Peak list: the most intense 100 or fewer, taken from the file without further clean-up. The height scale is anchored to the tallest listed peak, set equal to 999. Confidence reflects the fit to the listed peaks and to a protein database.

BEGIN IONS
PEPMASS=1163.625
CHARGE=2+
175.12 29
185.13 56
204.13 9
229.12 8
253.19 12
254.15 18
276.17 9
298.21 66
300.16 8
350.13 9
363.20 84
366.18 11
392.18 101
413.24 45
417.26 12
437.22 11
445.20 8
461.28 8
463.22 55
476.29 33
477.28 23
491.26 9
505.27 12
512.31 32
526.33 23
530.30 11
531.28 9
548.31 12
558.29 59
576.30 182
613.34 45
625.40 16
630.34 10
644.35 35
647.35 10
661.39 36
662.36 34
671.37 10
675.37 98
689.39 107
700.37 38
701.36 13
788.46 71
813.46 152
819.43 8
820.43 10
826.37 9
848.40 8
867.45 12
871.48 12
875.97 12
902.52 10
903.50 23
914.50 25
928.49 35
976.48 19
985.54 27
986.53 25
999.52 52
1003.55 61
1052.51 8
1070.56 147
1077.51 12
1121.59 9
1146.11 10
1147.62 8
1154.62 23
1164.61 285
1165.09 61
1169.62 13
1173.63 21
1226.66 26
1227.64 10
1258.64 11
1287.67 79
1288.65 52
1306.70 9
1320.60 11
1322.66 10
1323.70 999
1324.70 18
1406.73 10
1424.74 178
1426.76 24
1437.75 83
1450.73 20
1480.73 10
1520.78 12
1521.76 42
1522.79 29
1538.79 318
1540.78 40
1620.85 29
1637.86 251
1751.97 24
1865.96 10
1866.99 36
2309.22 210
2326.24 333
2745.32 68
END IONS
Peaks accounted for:
175.12 y1 +R
276.17 y2 +T
363.20 y3 +S
476.29 y4 +I
613.34 y5 +H
700.37 y6 +S
813.46 y7 +L
928.49 y8 +D
999.52 y9 +A
1070.56 y10 +A
1169.62 y11 +V
1226.66 y12 +G
1323.70 y13 +P
662.36 y13 2+
1424.74 y14 +T
1538.79 y15 +N
1637.86 y16 +V
819.43 y16 2+
875.97 y17 2+ +I
1865.96 y18 +D
185.13 b2 +LA
298.21 b3 +L
461.28 b4 +Y
576.30 b5 +D
689.39 b6 +I
788.46 b7 +V
1003.55 b9 +NT
1406.73 y14-H2O
1520.78 y15-H2O
1521.76 y15-NH3
1620.85 y16-NH3
867.45 y17-NH3 2+
558.29 b5-H2O
671.37 b6-H2O
985.54 b9-H2O
986.53 b9-NH3
661.39 a6
1154.62 p-H2O 2+
2326.24 p
229.12 int. DI
254.15 int. PGV
300.16 int. ADL
392.18 int. LYD
463.22 int. ALYD
505.27 int. LYDI
1324.70 y13 isotope
Assignment: LALYDIVNTPGVAADLSHISTR
Conf.: confident
PTMs: none
Chemical formula: C103H168N28O33
Explained intensity: 70%
Bond coverage: 20 of 21
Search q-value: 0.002
Species: Nematostella vectensis
Order taken from the database: L1-A2

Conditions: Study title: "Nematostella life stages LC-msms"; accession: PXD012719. The sample derives from Nematostella vectensis. The study compares proteomes, especially toxin abundances, across life stages of the sea anemone Nematostella vectensis. Unfertilized eggs (4 replicates) were re-run separately from other stages to avoid carry-over of abundant adult toxins, and one adult female sample was re-run for comparability with the earlier dataset. Protease for the digest: trypsin. Instrument of acquisition: Q Exactive. The peak lists were processed by MaxQuant, which moves fragments of known charge to their 1+ m/z.